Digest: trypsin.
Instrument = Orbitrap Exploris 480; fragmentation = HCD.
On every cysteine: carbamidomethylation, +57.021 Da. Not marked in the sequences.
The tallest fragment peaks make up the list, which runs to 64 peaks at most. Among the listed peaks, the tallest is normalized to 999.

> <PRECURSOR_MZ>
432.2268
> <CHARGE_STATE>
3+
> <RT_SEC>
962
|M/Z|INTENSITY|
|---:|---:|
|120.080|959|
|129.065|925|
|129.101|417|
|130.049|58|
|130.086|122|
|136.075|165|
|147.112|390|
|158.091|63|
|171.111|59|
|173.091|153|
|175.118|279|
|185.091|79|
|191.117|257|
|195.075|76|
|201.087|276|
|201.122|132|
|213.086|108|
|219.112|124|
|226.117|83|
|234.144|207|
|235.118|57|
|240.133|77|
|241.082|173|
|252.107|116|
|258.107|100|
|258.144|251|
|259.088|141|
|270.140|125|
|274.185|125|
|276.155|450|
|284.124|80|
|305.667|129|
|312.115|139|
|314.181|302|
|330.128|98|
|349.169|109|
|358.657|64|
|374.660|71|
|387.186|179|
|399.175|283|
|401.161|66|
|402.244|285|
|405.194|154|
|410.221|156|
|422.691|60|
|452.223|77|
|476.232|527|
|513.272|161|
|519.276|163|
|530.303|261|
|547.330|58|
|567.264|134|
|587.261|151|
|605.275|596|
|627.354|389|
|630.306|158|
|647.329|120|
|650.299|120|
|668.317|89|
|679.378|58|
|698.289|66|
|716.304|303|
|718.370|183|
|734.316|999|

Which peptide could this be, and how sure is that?
FNHPATPQQVR - 99%

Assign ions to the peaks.
120.080  imm F
158.091  y1-NH3
175.118  y1
274.185  y2
305.667  y5-NH3 2+
314.181  y5 2+
399.175  b3
402.244  y3
513.272  y4-NH3
530.303  y4
567.264  b5
627.354  y5
650.299  b6-H2O
668.317  b6

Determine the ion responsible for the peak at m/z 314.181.
The annotation at m/z 314.181 is y5 2+, which stands for the last 5 residues (PQQVR), charge 2+.

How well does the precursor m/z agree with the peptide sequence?
theoretical_mz=432.2265; error=+0.6 ppm.

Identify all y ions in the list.
y1, y2, y3, y4 and y5.

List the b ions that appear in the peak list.
b3, b5 and b6.